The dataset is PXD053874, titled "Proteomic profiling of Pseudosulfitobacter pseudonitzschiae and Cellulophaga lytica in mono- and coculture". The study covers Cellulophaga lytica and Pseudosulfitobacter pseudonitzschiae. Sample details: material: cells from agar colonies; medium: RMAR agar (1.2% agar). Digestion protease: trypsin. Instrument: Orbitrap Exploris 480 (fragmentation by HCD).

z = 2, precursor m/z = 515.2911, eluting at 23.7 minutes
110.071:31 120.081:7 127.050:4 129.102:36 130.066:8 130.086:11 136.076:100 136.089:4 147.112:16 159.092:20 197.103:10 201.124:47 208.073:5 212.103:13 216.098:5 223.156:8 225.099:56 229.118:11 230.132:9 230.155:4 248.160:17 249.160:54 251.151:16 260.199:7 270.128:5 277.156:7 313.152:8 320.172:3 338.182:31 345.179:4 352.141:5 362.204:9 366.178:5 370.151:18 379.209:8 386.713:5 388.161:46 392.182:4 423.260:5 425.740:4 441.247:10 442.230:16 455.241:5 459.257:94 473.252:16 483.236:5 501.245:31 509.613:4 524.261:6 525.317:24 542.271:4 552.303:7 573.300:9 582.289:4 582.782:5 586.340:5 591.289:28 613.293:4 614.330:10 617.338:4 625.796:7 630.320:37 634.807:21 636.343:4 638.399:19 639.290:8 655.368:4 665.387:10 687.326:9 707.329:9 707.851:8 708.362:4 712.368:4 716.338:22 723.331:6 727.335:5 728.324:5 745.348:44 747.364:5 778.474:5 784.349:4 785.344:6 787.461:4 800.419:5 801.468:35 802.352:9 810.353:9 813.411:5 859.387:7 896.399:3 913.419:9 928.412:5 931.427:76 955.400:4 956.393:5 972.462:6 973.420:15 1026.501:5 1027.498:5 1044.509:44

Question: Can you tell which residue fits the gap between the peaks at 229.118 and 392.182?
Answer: Difference 163.064, in line with tyrosine (Y) (residue mass 163.063).

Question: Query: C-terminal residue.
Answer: Lysine (K).

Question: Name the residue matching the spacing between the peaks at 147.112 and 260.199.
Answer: The gap comes to 113.087. The residue that fits is leucine or isoleucine (L/I), residue mass 113.084.

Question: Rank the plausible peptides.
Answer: DIYLGAHLK
ID confidence: 0.99

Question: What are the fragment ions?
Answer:
mz,ion
136.076,imm. Y
201.124,a2
129.102,y1-H2O
801.468,y7
110.071,imm. H
525.317,y5
638.399,y6
442.230,b8²⁺
147.112,y1
229.118,b2
130.086,y1-NH3
379.209,int. LGAH
260.199,y2
392.182,b3